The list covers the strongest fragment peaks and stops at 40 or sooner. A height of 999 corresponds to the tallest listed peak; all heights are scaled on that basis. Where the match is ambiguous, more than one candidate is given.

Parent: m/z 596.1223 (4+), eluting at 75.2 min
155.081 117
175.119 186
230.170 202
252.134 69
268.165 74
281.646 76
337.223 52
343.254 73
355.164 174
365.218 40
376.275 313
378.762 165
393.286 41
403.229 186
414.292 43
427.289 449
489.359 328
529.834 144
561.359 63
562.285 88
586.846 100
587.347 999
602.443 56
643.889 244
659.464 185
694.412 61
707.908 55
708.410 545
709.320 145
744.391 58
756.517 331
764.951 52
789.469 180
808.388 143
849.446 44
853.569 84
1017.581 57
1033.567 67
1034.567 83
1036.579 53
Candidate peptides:
1. (+229.16)-K(+229.16)VVGTDDIELPPGILK(+229.16) (confident, 99%)
Chemical formula: C101[13C]12H192N21[15N]3O30 | Calculated monoisotopic mass: 2380.4550 Da | From protein: Hemocyanin type 1 (A0A7R6RYX0) | Protein positions: 2886-2901 | Cleavage: one end was not made by the enzyme
Ions assigned:
- b7 2+, 587.347
- b9 2+, 708.410
- y6 2+, 427.289
- y5, 756.517
- y2, 489.359
- y1, 376.275
- b8 2+, 643.889
- intact tag, 230.170
- y4, 659.464
- y5 2+, 378.762
- b6 2+, 529.834
- int. PG, 155.081
- y6, 853.569
- int. PGI, 268.165
- int. PPG, 252.134
- y3, 602.443
- b10 2+, 764.951
- b3 2+, 393.286
- int. LPPG, 365.218

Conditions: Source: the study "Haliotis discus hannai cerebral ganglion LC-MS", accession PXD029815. The origin of the sample is Haliotis discus hannai. Enzyme used for proteolysis: trypsin. Fragmentation by HCD; spectra measured on LTQ FT.